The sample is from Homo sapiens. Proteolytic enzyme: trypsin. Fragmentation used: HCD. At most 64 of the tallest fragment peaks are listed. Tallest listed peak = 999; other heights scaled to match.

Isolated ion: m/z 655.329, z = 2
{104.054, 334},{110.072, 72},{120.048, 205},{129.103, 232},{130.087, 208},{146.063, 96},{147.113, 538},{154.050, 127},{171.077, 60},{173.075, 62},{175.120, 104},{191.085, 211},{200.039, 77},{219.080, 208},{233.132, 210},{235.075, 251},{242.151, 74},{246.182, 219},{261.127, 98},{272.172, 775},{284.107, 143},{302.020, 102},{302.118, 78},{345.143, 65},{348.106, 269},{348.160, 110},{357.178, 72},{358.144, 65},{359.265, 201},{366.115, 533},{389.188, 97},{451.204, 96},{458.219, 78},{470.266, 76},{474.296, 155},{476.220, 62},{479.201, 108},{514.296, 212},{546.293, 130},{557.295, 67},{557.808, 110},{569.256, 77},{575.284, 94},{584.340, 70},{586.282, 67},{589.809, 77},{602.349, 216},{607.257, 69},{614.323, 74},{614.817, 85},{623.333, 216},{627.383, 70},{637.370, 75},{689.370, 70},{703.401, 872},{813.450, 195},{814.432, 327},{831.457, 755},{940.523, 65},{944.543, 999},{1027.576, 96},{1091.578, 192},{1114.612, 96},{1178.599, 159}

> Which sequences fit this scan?
MSM(+15.99)LQTQDLVK
Match confidence: 99%
Alternatives: n/a

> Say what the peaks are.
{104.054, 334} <imm(M)>,{110.072, 72} <none>,{120.048, 205} <none>,{129.103, 232} <y1-H2O+>,{130.087, 208} <y1-NH3+>,{146.063, 96} <none>,{147.113, 538} <y1+>,{154.050, 127} <none>,{171.077, 60} <none>,{173.075, 62} <none>,{175.120, 104} <none>,{191.085, 211} <a2+>,{200.039, 77} <none>,{219.080, 208} <b2+>,{233.132, 210} <internal M(+15.99)L-CO>,{235.075, 251} <internal SM(+15.99)>,{242.151, 74} <internal LQ>,{246.182, 219} <y2+>,{261.127, 98} <internal M(+15.99)L>,{272.172, 775} <none>,{284.107, 143} <none>,{302.020, 102} <none>,{302.118, 78} <b3-CH4SO+>,{345.143, 65} <internal TQD>,{348.106, 269} <b3-H2O+>,{348.160, 110} <internal SM(+15.99)L>,{357.178, 72} <internal QDL>,{358.144, 65} <none>,{359.265, 201} <y3+>,{366.115, 533} <b3+>,{389.188, 97} <internal M(+15.99)LQ>,{451.204, 96} <a4+>,{458.219, 78} <none>,{470.266, 76} <none>,{474.296, 155} <y4+>,{476.220, 62} <internal SM(+15.99)LQ>,{479.201, 108} <b4+>,{514.296, 212} <y9-CH4SO++>,{546.293, 130} <y9++>,{557.295, 67} <none>,{557.808, 110} <y10-CH4SO++>,{569.256, 77} <none>,{575.284, 94} <none>,{584.340, 70} <y5-H2O+>,{586.282, 67} <none>,{589.809, 77} <y10++>,{602.349, 216} <y5+>,{607.257, 69} <b5+>,{614.323, 74} <none>,{614.817, 85} <none>,{623.333, 216} <precursor-CH4SO++>,{627.383, 70} <none>,{637.370, 75} <none>,{689.370, 70} <none>,{703.401, 872} <y6+>,{813.450, 195} <y7-H2O+>,{814.432, 327} <y7-NH3+>,{831.457, 755} <y7+>,{940.523, 65} <none>,{944.543, 999} <y8+>,{1027.576, 96} <y9-CH4SO+>,{1091.578, 192} <y9+>,{1114.612, 96} <y10-CH4SO+>,{1178.599, 159} <none>

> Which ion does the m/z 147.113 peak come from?
The signal at m/z 147.113 corresponds to y1+, namely the last residue (K), charge 1+.

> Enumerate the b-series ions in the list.
b2, b3, b4 and b5.